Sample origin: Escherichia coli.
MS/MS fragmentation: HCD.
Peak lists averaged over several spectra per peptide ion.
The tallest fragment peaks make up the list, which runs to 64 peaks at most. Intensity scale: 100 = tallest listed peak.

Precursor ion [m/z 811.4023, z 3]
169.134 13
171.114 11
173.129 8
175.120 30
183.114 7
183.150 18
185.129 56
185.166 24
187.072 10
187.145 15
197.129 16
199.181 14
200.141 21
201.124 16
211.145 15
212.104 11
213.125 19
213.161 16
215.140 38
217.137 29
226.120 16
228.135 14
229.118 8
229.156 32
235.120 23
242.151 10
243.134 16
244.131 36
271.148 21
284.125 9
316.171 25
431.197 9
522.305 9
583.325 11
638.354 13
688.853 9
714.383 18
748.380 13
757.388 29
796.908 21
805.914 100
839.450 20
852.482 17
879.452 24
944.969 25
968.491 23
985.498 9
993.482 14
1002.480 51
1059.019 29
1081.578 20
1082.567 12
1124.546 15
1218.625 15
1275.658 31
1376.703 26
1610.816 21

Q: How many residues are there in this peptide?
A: 21 residues in total.

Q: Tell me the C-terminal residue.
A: Arginine [R].

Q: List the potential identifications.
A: LAMLDMFPHTGHLESMVLFSR
Chance of being right: 0.99

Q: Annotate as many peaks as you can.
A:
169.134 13 ?
171.114 11 ?
173.129 8 ?
175.120 30 y1
183.114 7 ?
183.150 18 ?
185.129 56 b2
185.166 24 int VL-28
187.072 10 ?
187.145 15 ?
197.129 16 ?
199.181 14 ?
200.141 21 ?
201.124 16 int LD-28
211.145 15 ?
212.104 11 ?
213.125 19 ?
213.161 16 int VL
215.140 38 int LE-28
217.137 29 ?
226.120 16 ?
228.135 14 ?
229.118 8 int LD
229.156 32 ?
235.120 23 int PH
242.151 10 ?
243.134 16 int LE
244.131 36 ?
271.148 21 ?
284.125 9 ?
316.171 25 b3
431.197 9 int AMLD
522.305 9 y4
583.325 11 ?
638.354 13 ?
688.853 9 y12(2+)
714.383 18 ?
748.380 13 y13-18(2+)
757.388 29 y13(2+)
796.908 21 y14-18(2+)
805.914 100 y14(2+)
839.450 20 y7
852.482 17 ?
879.452 24 y15(2+)
944.969 25 y16(2+)
968.491 23 y8
985.498 9 ?
993.482 14 y17-18(2+)
1002.480 51 y17(2+)
1059.019 29 y18(2+)
1081.578 20 y9
1082.567 12 y9+i
1124.546 15 y19(2+)
1218.625 15 y10
1275.658 31 y11
1376.703 26 y12
1610.816 21 y14